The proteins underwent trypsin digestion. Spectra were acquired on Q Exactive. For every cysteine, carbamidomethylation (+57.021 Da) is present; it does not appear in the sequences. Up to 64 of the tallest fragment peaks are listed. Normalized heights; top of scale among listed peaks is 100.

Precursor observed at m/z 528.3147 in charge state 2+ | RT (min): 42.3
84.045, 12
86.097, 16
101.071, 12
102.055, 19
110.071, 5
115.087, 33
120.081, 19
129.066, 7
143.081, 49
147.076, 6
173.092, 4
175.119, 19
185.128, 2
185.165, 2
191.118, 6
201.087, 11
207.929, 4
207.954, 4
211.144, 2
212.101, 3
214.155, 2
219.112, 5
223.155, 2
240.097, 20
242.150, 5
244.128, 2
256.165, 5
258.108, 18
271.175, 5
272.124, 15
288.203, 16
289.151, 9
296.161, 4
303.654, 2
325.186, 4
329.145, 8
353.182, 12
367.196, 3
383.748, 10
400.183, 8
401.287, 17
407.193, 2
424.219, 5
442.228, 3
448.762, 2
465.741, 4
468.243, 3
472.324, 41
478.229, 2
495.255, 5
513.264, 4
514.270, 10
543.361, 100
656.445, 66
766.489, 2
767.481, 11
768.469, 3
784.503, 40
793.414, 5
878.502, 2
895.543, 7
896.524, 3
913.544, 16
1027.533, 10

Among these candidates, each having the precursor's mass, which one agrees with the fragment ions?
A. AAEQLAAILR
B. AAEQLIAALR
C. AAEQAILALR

Option A, AAEQLAAILR. b and y ions matched to peaks: 12 for A, 10 for B and 9 for C.

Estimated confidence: very strong
Marked peaks: 175.119 = y1, 288.203 = y2, 401.287 = y3, 472.324 = y4, 543.361 = y5, 656.445 = y6, 784.503 = y7, 913.544 = y8, 143.081 = b2, 272.124 = b3, 400.183 = b4, 513.264 = b5, 271.175 = y2-NH3, 767.481 = y7-NH3, 895.543 = y8-H2O, 896.524 = y8-NH3, 448.762 = y8-NH3++, 495.255 = b5-H2O, 115.087 = a2, 244.128 = a3, 173.092 = internal AE-CO, 185.128 = internal LA, 201.087 = internal AE, 214.155 = internal QL-CO, 240.097 = internal EQ-H2O, 242.150 = internal QL, 256.165 = internal LAA, 258.108 = internal EQ, 329.145 = internal AEQ, 442.228 = internal AEQL, 84.045 = E-H2O immonium, 86.097 = L/I immonium, 101.071 = Q immonium, 102.055 = E immonium